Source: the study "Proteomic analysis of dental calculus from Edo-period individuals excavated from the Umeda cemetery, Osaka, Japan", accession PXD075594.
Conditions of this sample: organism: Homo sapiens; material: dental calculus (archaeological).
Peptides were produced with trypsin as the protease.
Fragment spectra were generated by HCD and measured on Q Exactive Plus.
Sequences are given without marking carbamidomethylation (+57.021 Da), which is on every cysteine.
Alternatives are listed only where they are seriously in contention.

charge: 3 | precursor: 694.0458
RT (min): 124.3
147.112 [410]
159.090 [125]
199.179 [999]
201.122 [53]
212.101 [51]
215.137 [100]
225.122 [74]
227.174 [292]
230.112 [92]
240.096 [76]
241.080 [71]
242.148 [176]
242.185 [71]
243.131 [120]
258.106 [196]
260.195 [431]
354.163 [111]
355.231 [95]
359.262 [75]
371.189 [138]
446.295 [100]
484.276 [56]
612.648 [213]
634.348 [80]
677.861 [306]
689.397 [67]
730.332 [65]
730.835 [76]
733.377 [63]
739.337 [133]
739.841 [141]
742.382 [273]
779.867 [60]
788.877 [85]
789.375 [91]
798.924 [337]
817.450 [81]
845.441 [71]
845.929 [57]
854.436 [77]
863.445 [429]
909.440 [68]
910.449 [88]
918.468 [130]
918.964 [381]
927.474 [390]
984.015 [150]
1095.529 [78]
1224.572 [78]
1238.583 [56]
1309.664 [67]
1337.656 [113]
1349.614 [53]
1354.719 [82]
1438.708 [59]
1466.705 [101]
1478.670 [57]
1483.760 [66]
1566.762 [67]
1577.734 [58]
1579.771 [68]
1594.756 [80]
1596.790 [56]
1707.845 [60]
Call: IIQELESFFRGAGWSVIK (confidence 0.99)
Formula: C98H150N24O26 | Mass error: +0.1 ppm | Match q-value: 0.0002 | Neutral mass: 2079.116 Da | Order taken from the database: F8-R10, G11-A12, G13-W14
Explained peaks:
y1 147.112
imm(W) 159.090
a2 199.179
y4-NH3++ 215.137
EL-H2O internal 225.122
b2 227.174
QE-CO internal 230.112
QE-H2O internal 240.096
IQ internal 242.148
y2-H2O 242.185
EL internal 243.131
QE internal 258.106
y2 260.195
b3 355.231
y3 359.262
IQE internal 371.189
y4 446.295
b4 484.276
y11++ 634.348
y12++ 677.861
y6 689.397
y13-H2O++ 733.377
y13++ 742.382
y14++ 798.924
y8 817.450
y15-H2O++ 854.436
y15++ 863.445
y16-H2O++ 918.468
y16-NH3++ 918.964
y16++ 927.474
y17++ 984.015
y12 1354.719
y13 1483.760